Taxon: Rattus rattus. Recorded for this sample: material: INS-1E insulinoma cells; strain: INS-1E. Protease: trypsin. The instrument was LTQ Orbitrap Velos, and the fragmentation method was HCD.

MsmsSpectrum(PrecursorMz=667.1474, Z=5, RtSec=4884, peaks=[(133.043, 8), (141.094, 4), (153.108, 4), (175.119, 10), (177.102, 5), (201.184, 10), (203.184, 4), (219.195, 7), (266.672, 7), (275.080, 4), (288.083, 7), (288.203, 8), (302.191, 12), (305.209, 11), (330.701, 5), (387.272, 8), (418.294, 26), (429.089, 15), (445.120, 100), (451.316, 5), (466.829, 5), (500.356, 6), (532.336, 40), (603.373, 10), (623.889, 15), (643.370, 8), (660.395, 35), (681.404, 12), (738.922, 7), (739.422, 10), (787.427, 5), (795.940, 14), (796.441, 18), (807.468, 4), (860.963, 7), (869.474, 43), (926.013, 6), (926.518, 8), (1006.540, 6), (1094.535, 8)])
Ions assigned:
- 175.119: y1 +R
- 288.203: y2 +L
- 387.272: y3 +V
- 500.356: y4 +L
- 466.829: y5(2+) +K[+304.2054]
- 623.889: y8(2+) +NAE
- 681.404: y9(2+) +D
- 738.922: y10(2+) +D
- 795.940: y11(2+) +N
- 869.474: y12(2+) +F
- 926.013: y13(2+) +I
- 418.294: b1 +[+304.2054]-I
- 532.336: b2 +N
- 603.373: b3 +A
- 660.395: b4 +G
- 807.468: b5 +F
- 1094.535: b8 +GDD
- 787.427: y11-NH3(2+)
- 860.963: y12-NH3(2+)
- 643.370: b4-NH3
- 275.080: internal-NC[+57.0215]
- 288.083: internal-GDD
- 133.043: immonium C(cam)
- 305.209: cleaved tag
- 739.422: y10(2+) iso1
- 796.441: y11(2+) iso1
- 926.518: y13(2+) iso1
Candidates:
* [+304.2054]-INAGFGDDLNC[+57.0215]IFNDDNAEK[+304.2054]LVLR (prob. 99%)
Mods: an iTRAQ 8-plex tag on the N-terminus, carbamidomethylation on C11 and an iTRAQ 8-plex tag on K20; Formula: C131[13C]14H231N39[15N]2O46S; Calculated monoisotopic mass: 3330.7128 Da; Precursor error: -3.7 ppm; Bond coverage: 17 of 23; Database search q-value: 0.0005; Precursor neutral mass: 3330.701 Da